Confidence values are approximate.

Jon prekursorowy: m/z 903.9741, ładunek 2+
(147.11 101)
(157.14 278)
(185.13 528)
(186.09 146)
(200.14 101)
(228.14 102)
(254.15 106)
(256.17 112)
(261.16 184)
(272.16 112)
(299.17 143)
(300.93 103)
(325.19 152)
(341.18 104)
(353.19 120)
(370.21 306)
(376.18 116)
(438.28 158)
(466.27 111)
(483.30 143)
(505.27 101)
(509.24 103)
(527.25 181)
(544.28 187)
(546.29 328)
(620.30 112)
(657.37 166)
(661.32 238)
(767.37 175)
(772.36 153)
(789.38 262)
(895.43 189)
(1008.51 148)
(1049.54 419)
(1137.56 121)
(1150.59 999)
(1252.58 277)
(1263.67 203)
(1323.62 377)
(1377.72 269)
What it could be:
* LASSANITFIQDGLDNK [99%]
Modified residues: none | Formula: C78H127N21O28 | Monoisotopic mass: 1805.9159 Da | Mass error: +9.8 ppm | Bonds covered: 11 of 16 | Order not shown by the fragments: L1-A2, S4-A5, F9-I10, G13-D15
Fragment matches: y1 (147.11), a2 (157.14), b2 (185.13), internal AN (186.09), internal NI-28 (200.14), internal NI (228.14), b3-18 (254.15), y2 (261.16), b3 (272.16), internal ANI (299.17), b4-18 (341.18), b6-17 (527.25), b6 (544.28), y5 (546.29), b7 (657.37), y6 (661.32), y7-17 (772.36), y7 (789.38), y9 (1049.54), y10 (1150.59), y11 (1263.67), y12 (1377.72)

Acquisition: The sample: material: bacterial cells; medium: meat simulation medium; time: exponential growth phase. Enzyme used for proteolysis: trypsin. How were the spectra acquired? On Q Exactive HF-X, using HCD.